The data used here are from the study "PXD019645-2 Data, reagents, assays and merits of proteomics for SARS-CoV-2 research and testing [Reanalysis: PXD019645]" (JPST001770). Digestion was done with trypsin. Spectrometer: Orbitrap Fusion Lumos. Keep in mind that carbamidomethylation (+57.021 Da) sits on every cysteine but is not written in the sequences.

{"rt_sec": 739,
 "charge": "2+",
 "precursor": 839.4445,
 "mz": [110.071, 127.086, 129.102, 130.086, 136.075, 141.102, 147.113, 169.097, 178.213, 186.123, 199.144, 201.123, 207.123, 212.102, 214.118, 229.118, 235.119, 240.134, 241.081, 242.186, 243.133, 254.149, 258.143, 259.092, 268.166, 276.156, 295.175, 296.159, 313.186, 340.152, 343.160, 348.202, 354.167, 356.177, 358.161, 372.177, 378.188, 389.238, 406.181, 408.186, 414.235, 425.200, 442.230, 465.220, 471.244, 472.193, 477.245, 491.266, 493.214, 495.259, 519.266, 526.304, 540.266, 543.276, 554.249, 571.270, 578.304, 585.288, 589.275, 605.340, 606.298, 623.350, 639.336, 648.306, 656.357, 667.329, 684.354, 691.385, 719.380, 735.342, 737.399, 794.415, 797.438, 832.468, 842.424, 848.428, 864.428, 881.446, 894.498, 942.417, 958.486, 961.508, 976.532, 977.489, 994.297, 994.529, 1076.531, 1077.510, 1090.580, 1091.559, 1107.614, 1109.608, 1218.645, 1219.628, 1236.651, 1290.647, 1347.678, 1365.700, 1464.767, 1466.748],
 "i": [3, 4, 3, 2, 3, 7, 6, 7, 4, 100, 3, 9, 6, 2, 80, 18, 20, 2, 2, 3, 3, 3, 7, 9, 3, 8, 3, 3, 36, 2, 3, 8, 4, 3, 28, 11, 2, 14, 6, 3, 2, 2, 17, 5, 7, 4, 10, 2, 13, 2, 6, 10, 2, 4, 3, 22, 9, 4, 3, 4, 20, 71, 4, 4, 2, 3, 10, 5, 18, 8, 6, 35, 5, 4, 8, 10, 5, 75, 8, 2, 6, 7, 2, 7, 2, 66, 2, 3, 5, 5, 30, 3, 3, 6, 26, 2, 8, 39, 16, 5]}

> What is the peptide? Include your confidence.
NVVEELLSGNPHIEK [confident]

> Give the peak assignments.
- y1 +K, 147.113
- y2 +E, 276.156
- y3 +I, 389.238
- y5 +PH, 623.350
- y6 +N, 737.399
- y7 +G, 794.415
- y8 +S, 881.446
- y9 +L, 994.529
- y10 +L, 1107.614
- y11 +E, 1236.651
- y12 +E, 1365.700
- y13 +V, 1464.767
- b2 +NV, 214.118
- b3 +V, 313.186
- b4 +E, 442.230
- b5 +E, 571.270
- b6 +L, 684.354
- b7 +L, 797.438
- y1-H2O, 129.102
- y1-NH3, 130.086
- y2-H2O, 258.143
- y5-H2O, 605.340
- y6-H2O, 719.380
- y8-NH3, 864.428
- y10-NH3, 1090.580
- y11-H2O, 1218.645
- y11-NH3, 1219.628
- y12-H2O, 1347.678
- b3-H2O, 295.175
- b3-NH3, 296.159
- b4-NH3, 425.200
- b5-NH3, 554.249
- b6-NH3, 667.329
- a2, 186.123
- a4, 414.235
- a5, 543.276
- a6, 656.357
- int VV, 199.144
- int LS, 201.123
- int PH-CO, 207.123
- int NP, 212.102
- int VE, 229.118
- int PH, 235.119
- int EE-H2O, 241.081
- int EL, 243.133
- int EE, 259.092
- int VEE-H2O, 340.152
- int PHI, 348.202
- int EEL-H2O, 354.167
- int VEE, 358.161
- int EEL, 372.177
- int GNPH, 406.181
- int VEEL, 471.244
- int PHIE, 477.245
- Imm-H, 110.071

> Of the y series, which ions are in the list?
y1, y2, y3, y5, y6, y7, y8, y9, y10, y11, y12 and y13.

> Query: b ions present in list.
b2, b3, b4, b5, b6 and b7.